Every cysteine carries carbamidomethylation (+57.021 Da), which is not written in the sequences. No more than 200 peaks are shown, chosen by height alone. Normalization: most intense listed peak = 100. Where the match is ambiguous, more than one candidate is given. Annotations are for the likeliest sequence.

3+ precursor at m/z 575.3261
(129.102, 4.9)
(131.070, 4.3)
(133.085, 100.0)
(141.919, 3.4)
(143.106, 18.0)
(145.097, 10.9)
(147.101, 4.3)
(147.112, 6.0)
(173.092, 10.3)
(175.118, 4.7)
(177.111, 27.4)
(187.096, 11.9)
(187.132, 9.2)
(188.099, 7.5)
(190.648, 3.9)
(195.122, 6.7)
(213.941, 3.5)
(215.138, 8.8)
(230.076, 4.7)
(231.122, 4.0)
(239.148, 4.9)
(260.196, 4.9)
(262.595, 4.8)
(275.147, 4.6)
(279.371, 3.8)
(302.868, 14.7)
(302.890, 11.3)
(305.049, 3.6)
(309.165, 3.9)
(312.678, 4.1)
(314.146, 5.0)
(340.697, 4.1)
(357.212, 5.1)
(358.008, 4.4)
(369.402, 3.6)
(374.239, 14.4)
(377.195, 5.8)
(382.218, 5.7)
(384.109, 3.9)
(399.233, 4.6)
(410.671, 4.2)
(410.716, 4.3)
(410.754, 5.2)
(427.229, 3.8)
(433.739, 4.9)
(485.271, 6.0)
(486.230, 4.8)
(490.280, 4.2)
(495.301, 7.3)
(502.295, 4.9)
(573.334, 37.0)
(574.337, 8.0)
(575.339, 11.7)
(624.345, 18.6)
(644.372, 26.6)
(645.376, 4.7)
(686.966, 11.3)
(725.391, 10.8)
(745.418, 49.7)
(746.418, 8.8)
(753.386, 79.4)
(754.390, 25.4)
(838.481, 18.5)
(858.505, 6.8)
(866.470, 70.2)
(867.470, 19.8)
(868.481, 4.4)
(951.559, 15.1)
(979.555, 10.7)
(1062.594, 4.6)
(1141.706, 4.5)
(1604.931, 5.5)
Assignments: 147.11 [y1 +K], 260.20 [y2 +L], 374.24 [y3 +N], 502.30 [y4 +Q], 573.33 [y5 +A], 644.37 [y6 +A], 745.42 [y7 +T], 858.51 [y8 +I], 382.22 [b3 +RPQ], 495.30 [b4 +L], 624.35 [b5 +E], 312.68 [b5++], 753.39 [b6 +E], 377.20 [b6++], 866.47 [b7 +L], 433.74 [b7++], 979.56 [b8 +I], 490.28 [b8++], 129.10 [y1-H2O], 357.21 [y3-NH3], 485.27 [y4-NH3], 239.15 [b4-H2O++], 1062.59 [b9-H2O], 725.39 [a6], 838.48 [a7], 951.56 [a8], 145.10 [internal TA-CO], 173.09 [internal TA], 215.14 [internal IT], 314.15 [internal AQN], 427.23 [internal AQNL], 574.34 [y5 M+1], 645.38 [y6 M+1], 746.42 [y7 M+1], 754.39 [b6 M+1], 867.47 [b7 M+1], 868.48 [b7 M+2]
Match: RPQLEELITAAQNLK (confidence 99%)
Modifications: none
Protein: Dystrophin (Dmd, P11531)
Species: Mus musculus
Observed mass: 1722.956 Da
Residues whose order the peaks leave open: R1-Q3

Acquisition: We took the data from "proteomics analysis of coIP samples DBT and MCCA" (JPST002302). The specimen is from Mus musculus. The sample: genotype: wild type; treatment: IgG control pull-down. Cleavage enzyme: trypsin. Instrument used: Q Exactive. Fragmentation used: HCD.